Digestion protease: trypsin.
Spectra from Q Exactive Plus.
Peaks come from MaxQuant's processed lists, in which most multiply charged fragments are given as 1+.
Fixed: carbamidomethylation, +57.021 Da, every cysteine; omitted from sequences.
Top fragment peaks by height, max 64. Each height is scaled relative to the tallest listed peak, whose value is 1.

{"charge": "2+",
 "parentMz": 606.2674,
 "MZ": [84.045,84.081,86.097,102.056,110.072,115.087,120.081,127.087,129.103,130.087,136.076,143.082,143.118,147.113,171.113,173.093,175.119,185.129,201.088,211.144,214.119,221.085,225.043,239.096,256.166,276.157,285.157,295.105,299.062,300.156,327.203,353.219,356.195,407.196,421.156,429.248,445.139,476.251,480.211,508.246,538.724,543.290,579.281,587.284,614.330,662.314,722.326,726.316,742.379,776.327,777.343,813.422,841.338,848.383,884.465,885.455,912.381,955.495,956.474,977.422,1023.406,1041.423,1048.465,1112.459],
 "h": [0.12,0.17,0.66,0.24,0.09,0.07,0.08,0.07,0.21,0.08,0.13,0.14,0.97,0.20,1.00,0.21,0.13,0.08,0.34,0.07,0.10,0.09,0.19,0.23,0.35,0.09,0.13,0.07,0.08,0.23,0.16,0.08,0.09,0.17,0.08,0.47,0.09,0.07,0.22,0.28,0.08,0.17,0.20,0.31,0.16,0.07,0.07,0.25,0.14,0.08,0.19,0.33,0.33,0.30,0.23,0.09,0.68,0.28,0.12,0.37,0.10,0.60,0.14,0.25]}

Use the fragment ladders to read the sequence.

The 2+ precursor at m/z 606.2674 corresponds to a neutral mass of 1210.520 Da.

Reading from the C-terminal end, the y series starts at water plus a proton (19.018):
y1 147.113: +128.095 = K
y2 276.157: +129.044 = E
y3 407.196: +131.039 = M
y4 508.246: +101.050 = T
y5 579.281: +71.035 = A
y6 726.316: +147.035 = M(+15.99)
y7 841.338: +115.022 = D
y8 912.381: +71.043 = A
y9 1041.423: +129.042 = E
y10 1112.459: +71.036 = A
Subtracting the last y ion from MH+: 99.07 = V

The b ladder begins at 1.007 (a proton) and is read from the N-terminus:
b2 171.113: +170.106 = a mass that would fit A + V, or G + L/I
b3 300.156: +129.043 = E

The match is VAEADM[Oxidation]ATMEK (calculated mass 1210.521 Da).

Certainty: 99%
Interpreted peaks: 171.11 b2 | 143.12 a2 | 912.38 y8 | 1041.42 y9 | 977.42 y9-CH4SO | 841.34 y7 | 848.38 y8-CH4SO | 508.25 y4 | 726.32 y6 | 1112.46 y10 | 102.06 imm(E) | 300.16 b3 | 129.10 y1-H2O | 147.11 y1 | 579.28 y5 | 777.34 y7-CH4SO | 407.20 y3 | 84.08 imm(K-NH3) | 1048.47 y10-CH4SO | 84.05 imm(E-H2O) | 1023.41 y9-H2O | 276.16 y2 | 130.09 y1-NH3 | 662.31 y6-CH4SO